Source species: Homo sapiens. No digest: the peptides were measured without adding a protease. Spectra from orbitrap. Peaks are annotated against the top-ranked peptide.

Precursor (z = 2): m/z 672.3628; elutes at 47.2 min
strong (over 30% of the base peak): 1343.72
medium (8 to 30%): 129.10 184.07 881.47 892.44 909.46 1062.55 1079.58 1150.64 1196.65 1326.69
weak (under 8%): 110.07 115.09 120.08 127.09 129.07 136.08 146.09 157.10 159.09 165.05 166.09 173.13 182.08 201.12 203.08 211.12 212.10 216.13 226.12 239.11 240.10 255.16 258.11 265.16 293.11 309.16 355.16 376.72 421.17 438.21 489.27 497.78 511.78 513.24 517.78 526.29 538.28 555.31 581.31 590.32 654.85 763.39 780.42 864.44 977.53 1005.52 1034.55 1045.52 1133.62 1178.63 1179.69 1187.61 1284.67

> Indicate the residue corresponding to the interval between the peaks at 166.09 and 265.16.
The spacing comes out at 99.07. That corresponds to valine (V), residue mass 99.07.

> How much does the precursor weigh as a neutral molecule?
That works out to 1342.711 Da: (m/z − 1.00728) × 2.

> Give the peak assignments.
166.09 -> y1 +F; 265.16 -> y2 +V; 1187.61 -> y10; 555.31 -> b4; 780.42 -> b6 +PQ; 909.46 -> b7 +E; 511.78 -> b8 2+ +L; 1079.58 -> b9 +G; 1178.63 -> b10 +V; 538.28 -> b4-NH3; 763.39 -> b6-NH3; 892.44 -> b7-NH3; 1005.52 -> b8-NH3; 1062.55 -> b9-NH3; 581.31 -> b10-NH3 2+; 881.47 -> a7; 1150.64 -> a10; 1343.72 -> p; 355.16 -> int. PQE; 120.08 -> imm F

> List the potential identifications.
RQRNPQELGVF
Chance of being right: 0.99

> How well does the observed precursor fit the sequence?
Expected m/z 672.3626; deviation +0.3 ppm.